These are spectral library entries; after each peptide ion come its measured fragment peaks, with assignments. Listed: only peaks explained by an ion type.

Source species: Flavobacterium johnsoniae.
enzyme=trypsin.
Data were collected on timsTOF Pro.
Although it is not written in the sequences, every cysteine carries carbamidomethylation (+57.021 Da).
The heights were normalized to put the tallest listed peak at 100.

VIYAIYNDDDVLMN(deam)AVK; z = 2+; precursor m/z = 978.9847
317.215 7 y3
376.220 41 b3
419.262 17 a4
432.243 13 y4
447.262 95 b4
532.349 22 a5
560.340 49 b5
563.289 31 y5
676.361 14 y6
699.311 11 y12++
723.405 33 b6
952.462 5 b8
1005.477 15 y9
1067.502 6 b9
1120.523 8 y10
1234.558 67 y11
1281.599 7 b11
1397.628 44 y12
1744.815 100 y15
Est. probability: 98%

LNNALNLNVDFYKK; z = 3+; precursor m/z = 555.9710
275.205 18 y2
413.213 16 b4
618.836 20 y10-NH3++
622.331 31 b6-H2O
627.346 80 y10++
640.351 24 b6
700.375 24 y5
799.434 67 y6
913.487 100 y7
1140.590 22 y9
1253.692 21 y10
Est. probability: 99%